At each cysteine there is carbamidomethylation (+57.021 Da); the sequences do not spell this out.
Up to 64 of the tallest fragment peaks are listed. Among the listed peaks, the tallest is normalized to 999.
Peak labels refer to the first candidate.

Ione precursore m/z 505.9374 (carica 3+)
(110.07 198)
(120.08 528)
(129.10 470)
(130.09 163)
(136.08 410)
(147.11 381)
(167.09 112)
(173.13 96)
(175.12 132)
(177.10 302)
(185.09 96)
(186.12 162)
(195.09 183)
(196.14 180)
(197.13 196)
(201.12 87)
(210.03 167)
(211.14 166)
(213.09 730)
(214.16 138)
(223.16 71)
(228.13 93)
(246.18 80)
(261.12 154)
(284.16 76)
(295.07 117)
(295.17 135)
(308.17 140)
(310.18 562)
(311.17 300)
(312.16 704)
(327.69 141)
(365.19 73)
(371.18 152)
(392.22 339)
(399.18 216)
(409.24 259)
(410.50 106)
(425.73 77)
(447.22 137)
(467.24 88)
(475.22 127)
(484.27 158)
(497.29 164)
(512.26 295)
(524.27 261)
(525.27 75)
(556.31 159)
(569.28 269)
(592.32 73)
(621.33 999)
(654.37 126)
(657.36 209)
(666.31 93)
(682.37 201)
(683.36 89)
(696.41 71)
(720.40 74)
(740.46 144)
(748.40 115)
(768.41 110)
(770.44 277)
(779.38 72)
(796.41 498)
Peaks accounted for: 110.07 is imm H; 120.08 is imm F; 129.10 is y_1-H2O; 130.09 is y_1-NH3; 136.08 is imm Y; 147.11 is y_1; 167.09 is internal-GH-CO; 177.10 is a_2; 185.09 is internal-PD-CO; 195.09 is internal-GH; 197.13 is internal-VP; 213.09 is internal-PD; 228.13 is internal-IN; 308.17 is internal-GHI; 310.18 is y_2; 311.17 is y_5++; 312.16 is internal-VPD; 365.19 is internal-GHIG; 371.18 is a_4; 392.22 is y_3-NH3; 399.18 is b_4; 409.24 is y_3; 475.22 is internal-PDVY; 484.27 is a_5; 512.26 is b_5; 524.27 is y_4; 569.28 is b_6; 621.33 is y_5; 654.37 is a_7; 682.37 is b_7; 720.40 is y_6; 768.41 is a_8; 779.38 is b_8-NH3; 796.41 is b_8
Sequence: GFGHIGINVPDVYK
Confidence in the match: 0.99
Mass error: +1.5 ppm; Bond coverage: 10 of 13; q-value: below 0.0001

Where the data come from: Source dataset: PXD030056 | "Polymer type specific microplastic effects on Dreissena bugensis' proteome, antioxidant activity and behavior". The analysed material came from Dreissena rostriformis bugensis. Digestive gland lysed in urea/thiourea/CHAPS buffer, sonicated, reduced, alkylated and trypsin-digested in solution; nano-LC on PepMap C18 (50 cm) with 170 min gradient; Q Exactive HF-X data-dependent acquisition, top 15. Conditions of this sample: material: digestive gland. Protease for the digest: trypsin. These spectra were measured on Q Exactive HF-X.